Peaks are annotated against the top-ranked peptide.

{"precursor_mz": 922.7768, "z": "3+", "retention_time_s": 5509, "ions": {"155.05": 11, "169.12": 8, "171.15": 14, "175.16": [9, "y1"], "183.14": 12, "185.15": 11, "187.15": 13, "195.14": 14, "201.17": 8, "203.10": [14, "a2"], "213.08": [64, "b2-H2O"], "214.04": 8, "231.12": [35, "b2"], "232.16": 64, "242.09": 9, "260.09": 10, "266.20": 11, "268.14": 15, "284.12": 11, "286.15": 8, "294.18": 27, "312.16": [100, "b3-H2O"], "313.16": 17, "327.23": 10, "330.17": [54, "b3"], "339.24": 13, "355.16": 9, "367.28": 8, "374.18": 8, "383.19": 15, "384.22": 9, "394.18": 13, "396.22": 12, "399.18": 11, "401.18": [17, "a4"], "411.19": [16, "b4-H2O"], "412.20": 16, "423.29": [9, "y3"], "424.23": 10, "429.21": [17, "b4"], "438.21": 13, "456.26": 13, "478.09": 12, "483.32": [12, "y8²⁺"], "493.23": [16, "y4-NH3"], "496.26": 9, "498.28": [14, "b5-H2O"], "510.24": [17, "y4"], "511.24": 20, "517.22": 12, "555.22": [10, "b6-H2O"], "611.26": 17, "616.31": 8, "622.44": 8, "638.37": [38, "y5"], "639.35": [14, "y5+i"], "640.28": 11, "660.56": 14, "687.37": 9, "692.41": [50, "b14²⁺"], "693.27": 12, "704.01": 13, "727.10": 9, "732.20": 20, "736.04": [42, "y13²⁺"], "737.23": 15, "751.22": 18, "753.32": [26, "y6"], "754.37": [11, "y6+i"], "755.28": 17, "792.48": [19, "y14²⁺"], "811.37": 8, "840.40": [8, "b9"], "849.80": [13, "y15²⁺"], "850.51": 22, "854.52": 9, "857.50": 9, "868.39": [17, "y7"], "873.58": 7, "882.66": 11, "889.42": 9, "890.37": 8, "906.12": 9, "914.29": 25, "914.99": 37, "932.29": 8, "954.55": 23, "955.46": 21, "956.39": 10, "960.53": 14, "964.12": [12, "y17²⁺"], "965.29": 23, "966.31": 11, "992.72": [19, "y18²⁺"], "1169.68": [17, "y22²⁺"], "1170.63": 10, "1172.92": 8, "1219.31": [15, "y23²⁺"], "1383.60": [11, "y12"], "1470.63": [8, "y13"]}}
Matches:
1) ETVVSGPLGVEDISPSM[Oxidation]SPDDKSFTR (almost certain, 99%)
Stretches of unproven order: E1-T2, S5-L8, V10-E11, P15-S18, F24-T25

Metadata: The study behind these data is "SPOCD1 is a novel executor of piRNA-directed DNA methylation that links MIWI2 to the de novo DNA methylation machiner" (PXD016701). Taxon: Mus musculus. The sample: material: foetal testis; time: embryonic day 16.5; genotype: Spocd1 HA-tagged (Spocd1HA/+); treatment: benzonase; extract: anti-HA immunoprecipitation. Proteins were proteolysed with trypsin. Precursors were fragmented using HCD; instrument: Orbitrap Fusion Lumos. Fragment tolerance: 0.5 m/z.